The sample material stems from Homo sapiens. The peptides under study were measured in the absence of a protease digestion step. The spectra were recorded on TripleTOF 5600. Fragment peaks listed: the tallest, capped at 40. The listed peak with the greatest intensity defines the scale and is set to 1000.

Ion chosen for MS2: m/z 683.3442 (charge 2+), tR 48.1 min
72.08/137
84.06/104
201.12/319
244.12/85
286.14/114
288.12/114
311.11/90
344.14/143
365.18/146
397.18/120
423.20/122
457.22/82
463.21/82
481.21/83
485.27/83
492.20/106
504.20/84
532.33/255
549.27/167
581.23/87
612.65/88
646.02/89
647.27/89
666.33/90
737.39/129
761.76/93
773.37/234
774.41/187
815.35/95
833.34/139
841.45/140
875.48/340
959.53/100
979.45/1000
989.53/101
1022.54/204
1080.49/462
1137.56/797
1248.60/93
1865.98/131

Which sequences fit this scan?
  VEDFTQNPRLF [0.99]

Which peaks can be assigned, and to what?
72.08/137 [n/a]
84.06/104 [n/a]
201.12/319 [a(2)]
244.12/85 [n/a]
286.14/114 [n/a]
288.12/114 [n/a]
311.11/90 [n/a]
344.14/143 [b(3)]
365.18/146 [n/a]
397.18/120 [n/a]
423.20/122 [n/a]
457.22/82 [n/a]
463.21/82 [n/a]
481.21/83 [n/a]
485.27/83 [n/a]
492.20/106 [int. DFTQ]
504.20/84 [n/a]
532.33/255 [y(4)]
549.27/167 [n/a]
581.23/87 [n/a]
612.65/88 [n/a]
646.02/89 [n/a]
647.27/89 [n/a]
666.33/90 [n/a]
737.39/129 [n/a]
761.76/93 [n/a]
773.37/234 [n/a]
774.41/187 [y(6)]
815.35/95 [n/a]
833.34/139 [n/a]
841.45/140 [n/a]
875.48/340 [y(7)]
959.53/100 [n/a]
979.45/1000 [n/a]
989.53/101 [n/a]
1022.54/204 [y(8)]
1080.49/462 [n/a]
1137.56/797 [y(9)]
1248.60/93 [y(10)-H2O]
1865.98/131 [n/a]